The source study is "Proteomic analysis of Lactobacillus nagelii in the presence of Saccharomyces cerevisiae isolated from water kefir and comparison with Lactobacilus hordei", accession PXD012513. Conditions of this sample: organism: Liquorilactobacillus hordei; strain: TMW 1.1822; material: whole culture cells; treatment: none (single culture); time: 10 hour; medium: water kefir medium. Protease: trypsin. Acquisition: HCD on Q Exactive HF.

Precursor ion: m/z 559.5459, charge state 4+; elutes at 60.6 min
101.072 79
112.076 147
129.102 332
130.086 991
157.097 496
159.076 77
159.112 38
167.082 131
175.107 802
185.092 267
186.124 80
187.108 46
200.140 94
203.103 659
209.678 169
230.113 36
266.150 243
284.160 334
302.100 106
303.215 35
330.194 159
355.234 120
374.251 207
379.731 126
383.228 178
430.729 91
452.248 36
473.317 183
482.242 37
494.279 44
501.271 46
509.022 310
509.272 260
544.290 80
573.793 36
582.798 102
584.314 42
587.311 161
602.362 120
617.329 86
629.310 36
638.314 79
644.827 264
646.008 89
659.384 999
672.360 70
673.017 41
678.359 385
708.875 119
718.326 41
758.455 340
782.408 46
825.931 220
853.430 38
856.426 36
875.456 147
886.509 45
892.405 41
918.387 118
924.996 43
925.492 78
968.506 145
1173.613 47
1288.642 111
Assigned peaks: Imm-Q = 101.072, int. VG-CO = 129.102, int. VG = 157.097, int. SV-CO = 159.112, a2 = 175.107, b2-H2O = 185.092, int. SV = 187.108, int. AK = 200.140, b2 = 203.103, int. TQ = 230.113, int. PSV-H2O = 266.150, int. PSV = 284.160, int. N[Deamidated]GE = 302.100, y2 = 303.215, y6^2 = 330.194, y3 = 374.251, y7^2 = 379.731, int. PSVV = 383.228, y4 = 473.317, y9^2 = 494.279, y19^4 = 509.022, y19^4 iso1 = 509.272, y11^2 = 587.311, y5 = 602.362, int. PSVVSF = 617.329, y12^2 = 644.827, y18^3 = 646.008, y6 = 659.384, b7 = 672.360, y19^3 = 678.359, y13^2 = 708.875, y7 = 758.455, y14^2 = 782.408, y15^2 = 825.931, y16^2 = 875.456, y8 = 886.509, y17^2 = 924.996, y17^2 iso1 = 925.492, y18^2 = 968.506, y11 = 1173.613, y12 = 1288.642
Peptide matches:
1. TTPSVVSFKN[Deamidated]GETQVGEVAKR (99%)
Mass error: +0.1 ppm
Intensity explained: 77%
Bond coverage: 17 of 20
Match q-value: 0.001
Precursor neutral mass: 2234.154 Da
Order taken from the database: G11-E12, K20-R21